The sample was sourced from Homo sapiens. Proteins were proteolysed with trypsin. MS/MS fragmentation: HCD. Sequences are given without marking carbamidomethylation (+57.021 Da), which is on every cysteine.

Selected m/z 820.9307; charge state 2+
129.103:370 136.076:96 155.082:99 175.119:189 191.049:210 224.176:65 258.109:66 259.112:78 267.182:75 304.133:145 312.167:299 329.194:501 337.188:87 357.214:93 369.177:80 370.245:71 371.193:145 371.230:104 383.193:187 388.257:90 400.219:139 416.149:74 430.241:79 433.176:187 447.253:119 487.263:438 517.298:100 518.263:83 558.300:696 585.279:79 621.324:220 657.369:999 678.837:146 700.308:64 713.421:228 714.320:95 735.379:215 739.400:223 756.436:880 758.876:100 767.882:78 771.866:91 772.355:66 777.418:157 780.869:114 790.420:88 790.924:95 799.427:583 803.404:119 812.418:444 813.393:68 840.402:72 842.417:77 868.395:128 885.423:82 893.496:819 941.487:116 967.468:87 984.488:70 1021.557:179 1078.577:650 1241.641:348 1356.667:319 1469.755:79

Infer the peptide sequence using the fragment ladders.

Precursor m/z 820.9307 at 2+ works out to 1639.847 Da neutral mass.

y ladder (C-terminus first), start = water + proton (19.018):
y1 175.119: +156.101 = R
y3 329.194: +154.075 = possibly G + P
y4 430.241: +101.047 = T
y5 487.263: +57.022 = G
y6 558.300: +71.037 = A
y7 657.369: +99.069 = V
y8 756.436: +99.067 = V
y9 893.496: +137.060 = H
y10 1021.557: +128.061 = Q
y11 1078.577: +57.020 = G
y12 1241.641: +163.064 = Y
y13 1356.667: +115.026 = D
y14 1469.755: +113.088 = L/I
Whole peptide (MH+) minus the last y ion: 171.10 = K with the terminal +43.01

Take a proton (1.007) as the start and read the b series from the N-terminus:
b ion 400.219: +399.212 = residues left unassigned
b ion 885.423: +485.204 = residues left unassigned
b ion 984.488: +99.065 = V

Putting the steps together: [Carbamyl]-KLDYGQHVVAGT<gap 154.075>R. This is not a full sequence. L = Leu or Ile.

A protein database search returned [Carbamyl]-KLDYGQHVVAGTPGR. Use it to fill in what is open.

- PG: calculated 154.074, observed 154.075
The peptide's calculated mass is 1639.843 Da.

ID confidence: 99%
Fragment annotation: 657.369 = y7 | 756.436 = y8 | 893.496 = y9 | 558.300 = y6 | 1078.577 = y11 | 329.194 = y3 | 812.418 = precursor-NH3 2+ | 487.263 = y5 | 1241.641 = y12 | 1356.667 = y13 | 312.167 = y3-NH3 | 621.324 = y12 2+ | 735.379 = y14 2+ | 175.119 = y1 | 383.193 = b3-NH3 | 1021.557 = y10 | 678.837 = y13 2+ | 400.219 = b3 | 868.395 = b7-NH3 | 447.253 = y9 2+ | 155.082 = int. PG | 136.076 = imm Y | 967.468 = b8-NH3 | 885.423 = b7 | 1469.755 = y14 | 430.241 = y4 | 267.182 = b2-H2O | 984.488 = b8